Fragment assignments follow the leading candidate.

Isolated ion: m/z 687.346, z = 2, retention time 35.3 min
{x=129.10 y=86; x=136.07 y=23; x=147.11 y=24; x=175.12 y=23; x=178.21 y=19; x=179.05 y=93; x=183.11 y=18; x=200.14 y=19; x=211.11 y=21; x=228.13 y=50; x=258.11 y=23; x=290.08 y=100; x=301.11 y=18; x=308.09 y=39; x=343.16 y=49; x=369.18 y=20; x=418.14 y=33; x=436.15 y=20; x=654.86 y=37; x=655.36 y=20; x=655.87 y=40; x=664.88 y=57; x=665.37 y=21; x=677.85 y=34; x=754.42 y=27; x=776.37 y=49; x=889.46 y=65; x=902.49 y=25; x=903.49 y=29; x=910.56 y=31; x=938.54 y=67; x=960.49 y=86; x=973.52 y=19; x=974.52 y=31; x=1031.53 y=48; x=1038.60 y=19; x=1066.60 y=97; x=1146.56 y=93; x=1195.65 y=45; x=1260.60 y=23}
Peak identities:
| m/z | ion |
|---|---|
| 179.05 | y1 |
| 308.09 | y2 |
| 436.15 | y3 |
| 776.37 | y6 |
| 889.46 | y7 |
| 960.49 | y8 |
| 1031.53 | y9 |
| 1146.56 | y10 |
| 1260.60 | y11 |
| 228.13 | b2 |
| 343.16 | b3 |
| 754.42 | b7 |
| 938.54 | b9 |
| 1066.60 | b10 |
| 1195.65 | b11 |
| 290.08 | y2-H2O |
| 418.14 | y3-H2O |
| 211.11 | b2-NH3 |
| 200.14 | a2 |
| 910.56 | a9 |
| 1038.60 | a10 |
| 258.11 | internal QE |
| 301.11 | internal NDA |
Match: LNDAALRALQEC(cam) (near certain, 99%)
Modifications: carbamidomethylation on C12
Intensity explained: 68%
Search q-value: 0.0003
Neutral mass: 1372.677 Da
Specificity: one end was not made by the enzyme
Stretches of unproven order: A8-L9

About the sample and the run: Sample details: run type: standard; material: synthetic tryptic peptide pool. Peptides were fragmented with HCD and the spectra were recorded on Orbitrap Fusion ETD. Sample: chemically synthesised peptides.